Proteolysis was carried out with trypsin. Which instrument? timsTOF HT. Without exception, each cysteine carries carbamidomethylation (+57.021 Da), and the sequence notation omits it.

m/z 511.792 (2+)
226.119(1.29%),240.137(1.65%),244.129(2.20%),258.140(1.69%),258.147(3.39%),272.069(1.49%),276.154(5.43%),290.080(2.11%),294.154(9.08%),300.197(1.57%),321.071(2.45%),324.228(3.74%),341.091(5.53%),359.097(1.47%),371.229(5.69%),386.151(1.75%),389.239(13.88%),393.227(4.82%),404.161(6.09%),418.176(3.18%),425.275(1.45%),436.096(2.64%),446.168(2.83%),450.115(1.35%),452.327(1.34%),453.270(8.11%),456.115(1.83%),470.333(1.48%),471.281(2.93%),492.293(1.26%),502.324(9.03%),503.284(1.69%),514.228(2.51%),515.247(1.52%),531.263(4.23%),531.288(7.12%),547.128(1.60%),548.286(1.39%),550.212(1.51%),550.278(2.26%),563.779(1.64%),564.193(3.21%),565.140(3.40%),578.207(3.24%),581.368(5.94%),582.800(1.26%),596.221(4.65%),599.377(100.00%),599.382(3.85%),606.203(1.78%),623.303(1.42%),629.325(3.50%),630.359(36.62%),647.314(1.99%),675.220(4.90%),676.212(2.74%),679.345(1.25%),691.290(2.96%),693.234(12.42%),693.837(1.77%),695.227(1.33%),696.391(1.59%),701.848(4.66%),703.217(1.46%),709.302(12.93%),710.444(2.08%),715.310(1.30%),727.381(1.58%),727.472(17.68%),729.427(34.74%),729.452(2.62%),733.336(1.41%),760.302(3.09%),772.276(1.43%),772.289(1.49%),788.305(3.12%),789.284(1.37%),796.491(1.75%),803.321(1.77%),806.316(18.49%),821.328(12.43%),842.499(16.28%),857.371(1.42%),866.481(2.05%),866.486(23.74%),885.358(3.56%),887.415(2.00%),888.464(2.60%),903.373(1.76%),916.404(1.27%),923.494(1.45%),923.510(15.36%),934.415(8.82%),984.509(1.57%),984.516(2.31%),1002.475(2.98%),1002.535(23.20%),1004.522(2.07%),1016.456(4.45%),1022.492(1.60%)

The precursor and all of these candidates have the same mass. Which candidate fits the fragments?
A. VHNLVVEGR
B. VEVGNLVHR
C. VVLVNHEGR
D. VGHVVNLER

Option: D; peptide: VGHVVNLER. Count of matched b and y ions: 1 for A, 1 for B, 1 for C and 8 for D.

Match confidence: near certain, 99%
Ion assignments: y5 = 630.36, y6 = 729.43, y7 = 866.49, y8 = 923.51, b3 = 294.15, y4 = 531.29, b4 = 393.23, parent-17^2+ = 503.28, b5 = 492.29
Probable co-eluting peptide: LKECCDKPLLEK/3 at m/z 511.59, with y2 = 276.15, b3 = 371.23, y3 = 389.24, y4 = 502.32, b4 = 531.26, y5 = 599.38, b5 = 691.29, y6 = 727.47, b6 = 806.32, y7 = 842.50, b7 = 934.42, y8 = 1002.54